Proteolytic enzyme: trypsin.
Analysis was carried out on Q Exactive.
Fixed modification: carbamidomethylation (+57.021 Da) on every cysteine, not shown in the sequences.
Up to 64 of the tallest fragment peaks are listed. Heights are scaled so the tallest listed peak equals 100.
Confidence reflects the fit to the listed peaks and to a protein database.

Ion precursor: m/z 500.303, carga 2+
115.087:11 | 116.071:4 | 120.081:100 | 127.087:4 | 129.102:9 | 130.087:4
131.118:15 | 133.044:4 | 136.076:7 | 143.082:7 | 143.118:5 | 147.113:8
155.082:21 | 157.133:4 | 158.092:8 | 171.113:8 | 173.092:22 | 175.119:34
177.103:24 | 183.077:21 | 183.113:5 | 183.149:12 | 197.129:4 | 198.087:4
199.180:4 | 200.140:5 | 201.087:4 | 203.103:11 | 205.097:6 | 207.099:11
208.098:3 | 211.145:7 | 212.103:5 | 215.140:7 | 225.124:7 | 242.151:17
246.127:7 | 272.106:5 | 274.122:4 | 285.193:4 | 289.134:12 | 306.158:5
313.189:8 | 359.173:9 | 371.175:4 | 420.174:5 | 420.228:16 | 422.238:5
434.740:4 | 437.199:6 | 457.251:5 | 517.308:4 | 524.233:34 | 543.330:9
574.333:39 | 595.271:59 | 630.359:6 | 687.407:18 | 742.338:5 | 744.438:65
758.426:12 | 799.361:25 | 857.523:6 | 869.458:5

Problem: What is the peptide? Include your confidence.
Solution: {"AAIGLGSALAR": "99%"}

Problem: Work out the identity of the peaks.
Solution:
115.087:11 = a2 | 116.071:4 = unknown | 120.081:100 = unknown | 127.087:4 = unknown | 129.102:9 = unknown | 130.087:4 = unknown
131.118:15 = unknown | 133.044:4 = unknown | 136.076:7 = unknown | 143.082:7 = b2 | 143.118:5 = unknown | 147.113:8 = unknown
155.082:21 = unknown | 157.133:4 = unknown | 158.092:8 = y1-NH3 | 171.113:8 = unknown | 173.092:22 = unknown | 175.119:34 = y1
177.103:24 = unknown | 183.077:21 = unknown | 183.113:5 = unknown | 183.149:12 = unknown | 197.129:4 = unknown | 198.087:4 = unknown
199.180:4 = unknown | 200.140:5 = unknown | 201.087:4 = unknown | 203.103:11 = unknown | 205.097:6 = unknown | 207.099:11 = unknown
208.098:3 = unknown | 211.145:7 = unknown | 212.103:5 = unknown | 215.140:7 = unknown | 225.124:7 = unknown | 242.151:17 = AIG internal
246.127:7 = unknown | 272.106:5 = unknown | 274.122:4 = unknown | 285.193:4 = a4 | 289.134:12 = unknown | 306.158:5 = unknown
313.189:8 = b4 | 359.173:9 = unknown | 371.175:4 = unknown | 420.174:5 = unknown | 420.228:16 = unknown | 422.238:5 = unknown
434.740:4 = unknown | 437.199:6 = unknown | 457.251:5 = unknown | 517.308:4 = y5 | 524.233:34 = unknown | 543.330:9 = unknown
574.333:39 = y6 | 595.271:59 = unknown | 630.359:6 = unknown | 687.407:18 = unknown | 742.338:5 = unknown | 744.438:65 = y8
758.426:12 = unknown | 799.361:25 = unknown | 857.523:6 = y9 | 869.458:5 = unknown
Likely co-fragmented peptide: EAGFASMMR, charge 2, m/z 500.23; its peaks: 201.087 (b2), 306.158 (y2), 437.199 (y3), 524.233 (y4), 595.271 (y5), 742.338 (y6), 799.361 (y7)